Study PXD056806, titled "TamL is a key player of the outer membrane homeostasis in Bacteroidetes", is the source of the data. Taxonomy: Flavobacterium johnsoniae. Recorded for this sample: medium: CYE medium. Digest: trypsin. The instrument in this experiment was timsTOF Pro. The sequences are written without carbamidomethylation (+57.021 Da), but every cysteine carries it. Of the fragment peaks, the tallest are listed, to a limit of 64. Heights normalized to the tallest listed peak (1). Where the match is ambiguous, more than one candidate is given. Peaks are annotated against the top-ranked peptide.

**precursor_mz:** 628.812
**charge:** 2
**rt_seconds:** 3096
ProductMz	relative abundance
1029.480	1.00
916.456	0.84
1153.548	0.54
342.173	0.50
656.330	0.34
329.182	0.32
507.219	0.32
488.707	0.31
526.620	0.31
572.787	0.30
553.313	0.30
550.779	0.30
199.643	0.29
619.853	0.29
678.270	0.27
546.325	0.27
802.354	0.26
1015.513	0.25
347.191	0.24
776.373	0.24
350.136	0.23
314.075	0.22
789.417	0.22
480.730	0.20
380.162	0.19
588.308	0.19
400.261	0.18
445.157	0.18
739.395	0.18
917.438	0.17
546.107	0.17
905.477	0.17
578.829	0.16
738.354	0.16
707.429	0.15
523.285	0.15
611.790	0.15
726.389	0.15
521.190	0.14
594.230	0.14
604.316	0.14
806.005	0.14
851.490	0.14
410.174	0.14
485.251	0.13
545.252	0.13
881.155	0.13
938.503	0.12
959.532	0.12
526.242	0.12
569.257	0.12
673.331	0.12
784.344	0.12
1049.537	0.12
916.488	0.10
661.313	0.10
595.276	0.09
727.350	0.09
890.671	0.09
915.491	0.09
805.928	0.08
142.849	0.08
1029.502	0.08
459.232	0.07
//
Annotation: 329.182 = y3-H2O+ | 342.173 = b3+ | 347.191 = y3+ | 784.344 = y6-H2O+ | 802.354 = y6+ | 1029.480 = y8+
Interpretation: NINLEYYAEK [0.98]
Modified residues: none; Formula: C57H85N13O19; Explained intensity: 18%; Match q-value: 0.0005; From protein: AAA ATPase, central domain protein (Fjoh_2640, A5FGK6); Residues: 278-287; Species: Flavobacterium johnsoniae; Measured neutral mass: 1255.609 Da